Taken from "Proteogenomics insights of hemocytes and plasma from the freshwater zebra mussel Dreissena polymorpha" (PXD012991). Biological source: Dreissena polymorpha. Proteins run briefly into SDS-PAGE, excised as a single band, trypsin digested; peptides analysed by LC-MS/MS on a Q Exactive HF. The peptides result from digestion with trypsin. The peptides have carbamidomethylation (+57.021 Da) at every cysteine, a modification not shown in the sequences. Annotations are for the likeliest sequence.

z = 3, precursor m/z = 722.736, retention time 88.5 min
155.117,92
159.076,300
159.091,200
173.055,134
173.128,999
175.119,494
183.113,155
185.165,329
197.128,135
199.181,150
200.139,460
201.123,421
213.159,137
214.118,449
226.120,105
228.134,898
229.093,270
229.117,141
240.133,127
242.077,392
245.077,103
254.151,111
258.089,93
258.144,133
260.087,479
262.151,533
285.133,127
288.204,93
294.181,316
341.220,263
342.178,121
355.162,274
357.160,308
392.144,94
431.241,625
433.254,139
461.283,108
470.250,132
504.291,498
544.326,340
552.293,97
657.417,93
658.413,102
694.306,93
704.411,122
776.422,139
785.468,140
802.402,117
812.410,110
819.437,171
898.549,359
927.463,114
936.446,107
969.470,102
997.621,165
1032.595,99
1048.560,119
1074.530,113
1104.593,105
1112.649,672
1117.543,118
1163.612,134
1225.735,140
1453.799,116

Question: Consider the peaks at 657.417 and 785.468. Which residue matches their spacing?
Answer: The residue mass of glutamine (Q) is 128.059, which matches the gap of 128.051.

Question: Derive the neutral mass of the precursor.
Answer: The value is 2165.186 Da, the product of (m/z − 1.00728) and 3.

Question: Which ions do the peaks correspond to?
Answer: 294.18 [y2 +FK] | 431.24 [y3 +H] | 544.33 [y4 +I] | 657.42 [y5 +L] | 785.47 [y6 +Q] | 898.55 [y7 +L] | 997.62 [y8 +V] | 1112.65 [y9 +D] | 1225.74 [y10 +L] | 1453.80 [y12 +NN] | 173.06 [b2 +DG] | 260.09 [b3 +S] | 242.08 [b3-H2O] | 355.16 [b4-H2O] | 240.13 [GSL-H2O internal] | 258.14 [GSL internal] | 341.22 [LNL internal] | 342.18 [INN internal]

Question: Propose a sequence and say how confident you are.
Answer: DGSLNLINNLDVLQLIHFK
Conf.: confident, 99%
Competing matches: none in contention

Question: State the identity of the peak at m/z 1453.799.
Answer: m/z 1453.799: y12, the last 12 residues (NNLDVLQLIHFK), charge 1+.

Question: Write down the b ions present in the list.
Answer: b2 and b3.

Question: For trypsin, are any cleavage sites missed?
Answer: None present.